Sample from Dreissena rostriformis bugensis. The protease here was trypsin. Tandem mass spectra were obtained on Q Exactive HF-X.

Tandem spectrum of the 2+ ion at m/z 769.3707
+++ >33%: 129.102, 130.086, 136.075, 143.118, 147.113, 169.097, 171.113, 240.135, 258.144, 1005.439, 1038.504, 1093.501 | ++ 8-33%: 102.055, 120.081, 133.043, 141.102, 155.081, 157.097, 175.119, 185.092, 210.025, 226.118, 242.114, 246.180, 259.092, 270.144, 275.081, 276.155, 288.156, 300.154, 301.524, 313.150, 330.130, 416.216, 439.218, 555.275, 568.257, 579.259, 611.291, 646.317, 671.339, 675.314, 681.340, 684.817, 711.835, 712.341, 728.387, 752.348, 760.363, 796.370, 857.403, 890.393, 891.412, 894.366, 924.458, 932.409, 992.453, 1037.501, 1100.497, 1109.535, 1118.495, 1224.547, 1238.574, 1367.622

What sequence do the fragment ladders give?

For the precursor at m/z 769.3707 in charge state 2+, the neutral mass is 1536.727 Da.

y ions, from the C-terminus, starting at water plus a proton (19.018):
y1 147.113: +128.095 = K
y2 276.155: +129.042 = E
y3 439.218: +163.063 = Y
y4 568.257: +129.039 = E
y5 681.340: +113.083 = L/I
y6 796.370: +115.030 = D
y7 924.458: +128.088 = K
y8 1038.504: +114.046 = N
y9 1109.535: +71.031 = A
y10 1238.574: +129.039 = E
y11 1367.622: +129.048 = E
Delta mass, final y ion to intact peptide (MH+): 170.11 = a gap that fits A + V, or G + L/I (order open)

b ladder from the N-terminus, baseline proton = 1.007:
b2 171.113: +170.106 = a gap that fits A + V, or G + L/I (order open)
b3 300.154: +129.041 = E
b? 857.403: +557.249 = a gap of unknown composition

Putting the steps together: [gap 170.106]EEANKDLEYEK. This is not a full sequence. Each L may be isoleucine.

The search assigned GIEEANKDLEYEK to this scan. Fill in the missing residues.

GI weighs 170.106, for the gap of 170.106.
Peptide mass: 1536.731 Da (calculated).

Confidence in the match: 99%
Explained peaks: immonium E (102.055); y(1)-H2O (129.102); y(1)-NH3 (130.086); immonium Y (136.075); a(2) (143.118); y(1) (147.113); b(2) (171.113); y(2)-H2O (258.144); EE internal (259.092); y(2) (276.155); b(3) (300.154); EEA internal (330.130); y(3) (439.218); y(9)++ (555.275); y(4) (568.257); y(10)-NH3++ (611.291); y(11)-H2O++ (675.314); y(5) (681.340); precursor-H2O++ (760.363); y(6) (796.370); b(8) (857.403); y(7) (924.458); y(8) (1038.504); y(9) (1109.535); y(10) (1238.574); y(11) (1367.622)